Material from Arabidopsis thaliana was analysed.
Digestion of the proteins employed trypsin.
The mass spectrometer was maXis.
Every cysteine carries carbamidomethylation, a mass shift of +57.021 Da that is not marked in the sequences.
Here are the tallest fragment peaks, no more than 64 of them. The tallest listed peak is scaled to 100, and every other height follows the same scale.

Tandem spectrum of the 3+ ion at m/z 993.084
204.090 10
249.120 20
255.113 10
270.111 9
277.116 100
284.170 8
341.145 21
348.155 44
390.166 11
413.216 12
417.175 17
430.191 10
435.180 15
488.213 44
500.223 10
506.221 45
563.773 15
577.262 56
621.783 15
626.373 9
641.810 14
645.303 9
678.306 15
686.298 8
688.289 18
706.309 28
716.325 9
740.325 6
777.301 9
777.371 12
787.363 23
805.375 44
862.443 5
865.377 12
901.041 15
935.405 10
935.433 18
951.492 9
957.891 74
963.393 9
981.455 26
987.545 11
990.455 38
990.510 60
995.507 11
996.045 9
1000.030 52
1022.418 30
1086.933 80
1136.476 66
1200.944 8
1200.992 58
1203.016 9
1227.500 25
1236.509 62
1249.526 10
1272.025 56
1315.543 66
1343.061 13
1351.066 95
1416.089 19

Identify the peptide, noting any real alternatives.
FEASAAEVEEGENEDEDQEEDVIEHK
Reliability: 99%

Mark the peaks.
249.120: a2; 277.116: b2; 284.170: y2; 348.155: b3; 413.216: y3; 417.175: b4-H2O; 435.180: b4; 488.213: b5-H2O; 506.221: b5; 563.773: y9++; 577.262: b6; 678.306: a7; 688.289: b7-H2O; 706.309: b7; 787.363: b8-H2O; 805.375: b8; 901.041: y24+++; 957.891: y16++; 981.455: y8-NH3; 1022.418: y17++; 1086.933: y18++; 1136.476: y19++; 1200.992: y20++; 1227.500: y21-H2O++; 1236.509: y21++; 1249.526: b12; 1272.025: y22++; 1315.543: y23++; 1351.066: y24++; 1416.089: b25++